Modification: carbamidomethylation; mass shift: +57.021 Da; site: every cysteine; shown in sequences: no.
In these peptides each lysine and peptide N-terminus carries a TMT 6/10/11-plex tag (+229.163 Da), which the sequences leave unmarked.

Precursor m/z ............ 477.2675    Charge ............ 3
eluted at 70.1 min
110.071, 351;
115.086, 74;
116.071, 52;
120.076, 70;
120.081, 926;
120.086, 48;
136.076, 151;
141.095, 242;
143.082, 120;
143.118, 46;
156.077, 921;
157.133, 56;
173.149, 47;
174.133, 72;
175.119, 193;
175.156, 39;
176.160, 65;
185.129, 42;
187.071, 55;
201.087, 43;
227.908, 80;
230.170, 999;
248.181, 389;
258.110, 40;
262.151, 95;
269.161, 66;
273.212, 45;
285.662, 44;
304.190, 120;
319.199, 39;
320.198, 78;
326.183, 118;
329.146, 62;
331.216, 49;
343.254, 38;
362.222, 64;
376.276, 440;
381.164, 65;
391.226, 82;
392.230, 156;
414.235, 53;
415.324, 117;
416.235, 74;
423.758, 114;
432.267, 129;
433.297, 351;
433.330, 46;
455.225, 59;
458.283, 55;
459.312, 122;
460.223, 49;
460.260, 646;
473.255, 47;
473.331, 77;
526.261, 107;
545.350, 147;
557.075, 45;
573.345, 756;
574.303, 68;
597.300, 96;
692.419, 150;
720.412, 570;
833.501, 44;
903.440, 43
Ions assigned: immonium H = 110.071, internal-AA-CO = 115.086, immonium F = 120.081, internal-AA = 143.082, y1 = 156.077, internal-IA-CO = 157.133, internal-IA = 185.129, internal-EG = 187.071, internal-AE = 201.087, intact tag = 230.170, internal-AEG = 258.110, y2 = 269.161, y3 = 326.183, internal-AAEG = 329.146, b1 = 331.216, a2 = 432.267, y4 = 455.225, b2 = 460.260, y5 = 526.261, a3 = 545.350, b3 = 573.345, y6 = 597.300, a4 = 692.419, b4 = 720.412, b5 = 833.501
Plausible peptides:
1. TELFIAAEGIH [very high]
Formula: C63[13C]4H105N14[15N]O19; Calculated mass: 1428.7816 Da; Intensity explained: 62%; Bonds covered: 10 of 10; From protein: Large ribosomal subunit protein uL2 (RPL8, P62917); Residues: 73-83; Taxon: Homo sapiens; Neutral mass: 1428.781 Da; Cleavage: one end was not made by the enzyme; Order not shown by the fragments: none

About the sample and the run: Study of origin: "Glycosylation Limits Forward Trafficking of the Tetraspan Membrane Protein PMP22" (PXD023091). The biological material was derived from Homo sapiens. Conditions of this sample: strain: HEK293; material: cell lysate; treatment: anti-myc co-immunoprecipitation (PMP22 bait); extract: anti-myc immunoprecipitate; method: TMT 6-plex, MudPIT LC-MS/MS. Proteins were cut into peptides with trypsin. Fragmentation | HCD.